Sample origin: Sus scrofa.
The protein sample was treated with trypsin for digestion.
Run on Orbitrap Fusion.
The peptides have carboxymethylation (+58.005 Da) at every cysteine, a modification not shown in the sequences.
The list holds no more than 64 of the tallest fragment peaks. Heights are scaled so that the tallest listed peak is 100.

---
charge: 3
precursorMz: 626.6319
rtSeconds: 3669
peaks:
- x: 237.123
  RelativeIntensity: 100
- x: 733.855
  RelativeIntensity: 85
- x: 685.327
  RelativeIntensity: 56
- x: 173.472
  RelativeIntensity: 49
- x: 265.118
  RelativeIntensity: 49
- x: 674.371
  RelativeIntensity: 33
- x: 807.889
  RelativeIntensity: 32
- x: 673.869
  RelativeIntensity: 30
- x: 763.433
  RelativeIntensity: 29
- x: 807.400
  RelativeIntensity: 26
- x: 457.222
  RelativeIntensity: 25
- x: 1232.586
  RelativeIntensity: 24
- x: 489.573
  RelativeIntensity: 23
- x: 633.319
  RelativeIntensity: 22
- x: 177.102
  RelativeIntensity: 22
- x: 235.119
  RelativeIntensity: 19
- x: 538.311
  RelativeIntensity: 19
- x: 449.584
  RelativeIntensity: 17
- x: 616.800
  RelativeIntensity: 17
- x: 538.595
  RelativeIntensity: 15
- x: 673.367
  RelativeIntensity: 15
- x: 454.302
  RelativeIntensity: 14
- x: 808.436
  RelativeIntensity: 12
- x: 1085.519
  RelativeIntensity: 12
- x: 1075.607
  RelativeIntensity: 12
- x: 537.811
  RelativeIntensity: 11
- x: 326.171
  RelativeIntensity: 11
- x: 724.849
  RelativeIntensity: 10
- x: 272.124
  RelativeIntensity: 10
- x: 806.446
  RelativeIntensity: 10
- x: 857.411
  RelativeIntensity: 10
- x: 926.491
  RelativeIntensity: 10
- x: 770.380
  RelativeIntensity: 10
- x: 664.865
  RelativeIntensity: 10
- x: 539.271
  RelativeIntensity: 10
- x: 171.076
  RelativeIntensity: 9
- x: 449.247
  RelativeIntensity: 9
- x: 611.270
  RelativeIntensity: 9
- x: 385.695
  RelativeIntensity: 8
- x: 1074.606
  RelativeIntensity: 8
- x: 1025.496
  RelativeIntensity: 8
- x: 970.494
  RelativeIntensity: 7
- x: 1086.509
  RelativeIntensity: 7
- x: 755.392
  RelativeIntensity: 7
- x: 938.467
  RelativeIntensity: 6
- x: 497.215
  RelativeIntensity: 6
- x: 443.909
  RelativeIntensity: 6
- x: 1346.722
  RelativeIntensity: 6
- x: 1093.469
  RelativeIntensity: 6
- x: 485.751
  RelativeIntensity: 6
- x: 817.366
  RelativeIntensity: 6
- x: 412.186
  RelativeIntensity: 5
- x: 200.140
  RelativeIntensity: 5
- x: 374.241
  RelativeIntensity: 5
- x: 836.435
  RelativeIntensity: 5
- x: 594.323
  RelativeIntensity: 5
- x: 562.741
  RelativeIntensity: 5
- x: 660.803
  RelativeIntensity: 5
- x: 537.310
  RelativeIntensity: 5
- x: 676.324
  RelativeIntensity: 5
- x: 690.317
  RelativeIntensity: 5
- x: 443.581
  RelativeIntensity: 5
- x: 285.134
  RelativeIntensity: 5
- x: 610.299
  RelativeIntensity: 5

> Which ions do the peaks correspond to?
237.12 (a2); 733.86 (y13++); 685.33 (y12++); 265.12 (b2); 1232.59 (y11); 489.57 (y13+++); 633.32 (y6); 235.12 (int PH); 616.80 (y11++); 538.60 (y14+++); 1085.52 (y10); 724.85 (y13-H2O++); 857.41 (y8); 770.38 (y7); 385.70 (y7++); 970.49 (y9); 497.22 (int PHFN[Deamidated]); 485.75 (y9++); 412.19 (b3); 374.24 (y3); 676.32 (y12-H2O++); 285.13 (int HF); 610.30 (int PHFN[Deamidated]L)

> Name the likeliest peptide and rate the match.
1) TYFPHFN[Deamidated]LSHGSDQVK (prob. 0.99)